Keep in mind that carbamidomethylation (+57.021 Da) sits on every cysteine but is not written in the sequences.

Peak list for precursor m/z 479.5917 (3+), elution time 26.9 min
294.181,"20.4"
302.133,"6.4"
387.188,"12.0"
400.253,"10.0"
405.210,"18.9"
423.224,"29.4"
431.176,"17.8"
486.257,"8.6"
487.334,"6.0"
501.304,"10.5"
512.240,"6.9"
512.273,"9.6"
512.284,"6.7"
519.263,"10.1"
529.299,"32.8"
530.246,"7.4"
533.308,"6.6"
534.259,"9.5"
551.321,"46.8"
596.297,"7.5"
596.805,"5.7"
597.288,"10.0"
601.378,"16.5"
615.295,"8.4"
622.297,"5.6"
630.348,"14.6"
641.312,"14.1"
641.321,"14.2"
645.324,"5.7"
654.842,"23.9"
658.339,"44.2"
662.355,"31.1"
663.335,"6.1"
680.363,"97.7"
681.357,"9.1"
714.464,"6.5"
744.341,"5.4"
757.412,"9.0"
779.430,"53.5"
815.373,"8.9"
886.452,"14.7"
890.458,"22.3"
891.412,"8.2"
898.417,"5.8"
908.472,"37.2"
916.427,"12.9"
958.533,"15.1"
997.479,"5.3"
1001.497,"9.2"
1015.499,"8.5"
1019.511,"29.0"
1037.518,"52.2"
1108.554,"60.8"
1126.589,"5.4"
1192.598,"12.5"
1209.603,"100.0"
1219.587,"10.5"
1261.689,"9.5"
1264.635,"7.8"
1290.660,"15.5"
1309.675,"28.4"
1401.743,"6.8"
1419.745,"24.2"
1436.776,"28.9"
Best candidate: KVTAEEVEKEFK
Confidence in the match: very strong
Alternative assignments: none
Modifications: none; Formula: C64H105N15O22; Error: -1.8 ppm; Matched intensity: 73%; Bond coverage: 11 of 11; Measured neutral mass: 1435.753 Da
Peak assignments: y_2 = 294.181, int(TAE) = 302.133, int(EKE) = 387.188, b_4 = 400.253, y_3-H2O = 405.210, y_3 = 423.224, int(TAEE) = 431.176, int(EVEK) = 486.257, a_5 = 501.304, b_5-NH3 = 512.273, y_8++ = 519.263, b_5 = 529.299, y_4-H2O = 533.308, int(EKEF) = 534.259, y_4 = 551.321, y_10-H2O++ = 596.297, a_6 = 630.348, b_6-NH3 = 641.312, y_11++ = 654.842, b_6 = 658.339, y_5-H2O = 662.355, y_5-NH3 = 663.335, y_5 = 680.363, b_7 = 757.412, y_6 = 779.430, b_8 = 886.452, y_7-H2O = 890.458, y_7 = 908.472, y_8-H2O = 1019.511, y_8 = 1037.518, y_9 = 1108.554, y_10 = 1209.603, b_11 = 1290.660

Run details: In terms of species, the sample is from Chryseobacterium nematophagum. Proteolytic enzyme: trypsin. Instrument: timsTOF HT.